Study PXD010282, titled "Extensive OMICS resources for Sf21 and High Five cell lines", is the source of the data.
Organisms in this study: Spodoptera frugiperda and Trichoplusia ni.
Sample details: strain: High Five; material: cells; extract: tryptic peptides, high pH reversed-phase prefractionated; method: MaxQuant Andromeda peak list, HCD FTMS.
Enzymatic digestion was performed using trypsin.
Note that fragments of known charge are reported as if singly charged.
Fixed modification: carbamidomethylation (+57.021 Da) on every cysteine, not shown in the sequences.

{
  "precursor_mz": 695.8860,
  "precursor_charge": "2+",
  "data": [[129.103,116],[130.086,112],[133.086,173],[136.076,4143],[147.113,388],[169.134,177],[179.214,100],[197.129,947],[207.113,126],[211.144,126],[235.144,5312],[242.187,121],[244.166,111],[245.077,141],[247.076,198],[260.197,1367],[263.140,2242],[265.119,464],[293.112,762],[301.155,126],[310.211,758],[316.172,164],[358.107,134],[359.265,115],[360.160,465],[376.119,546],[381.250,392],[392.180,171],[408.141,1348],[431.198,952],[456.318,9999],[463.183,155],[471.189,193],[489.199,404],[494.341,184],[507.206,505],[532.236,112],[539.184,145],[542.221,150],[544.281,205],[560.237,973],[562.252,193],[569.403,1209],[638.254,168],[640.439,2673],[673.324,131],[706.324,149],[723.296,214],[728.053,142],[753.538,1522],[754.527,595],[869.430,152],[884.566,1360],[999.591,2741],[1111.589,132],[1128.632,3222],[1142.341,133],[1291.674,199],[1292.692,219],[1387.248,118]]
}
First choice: VYEDMLAIPVIK
Confidence: very strong
Elemental formula: C65H107N13O18S | Monoisotopic mass: 1389.7578 Da | Precursor mass error: -0.2 ppm | Cleavages seen: 10 of 11 | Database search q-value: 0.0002 | Source protein: Bifunctional glutamate/proline--tRNA ligase (LOC113498448, A0A7E5W0U1) | Location: 1387-1398 | Taxon: Trichoplusia ni | Residues whose order the peaks leave open: V1-Y2
Fragment ions:
129.103	y1-H2O+
130.086	y1-NH3+
136.076	immonium Y
147.113	y1+
169.134	int(PV-CO)
197.129	int(PV)
211.144	int(IP)
235.144	a2+
242.187	y2-H2O+
245.077	int(ED)
247.076	int(DM)
260.197	y2+
263.140	b2+
265.119	int(YE-CO)
293.112	int(YE)
310.211	int(IPV)
316.172	int(MLA)
358.107	int(EDM-H2O)
359.265	y3+
360.160	int(DML)
376.119	int(EDM)
381.250	int(AIPV)
392.180	b3+
408.141	int(YED)
431.198	int(DMLA)
456.318	y4+
489.199	b4-H2O+
507.206	b4+
539.184	int(YEDM)
569.403	y5+
638.254	b5+
640.439	y6+
884.566	y8+
999.591	y9+
1128.632	y10+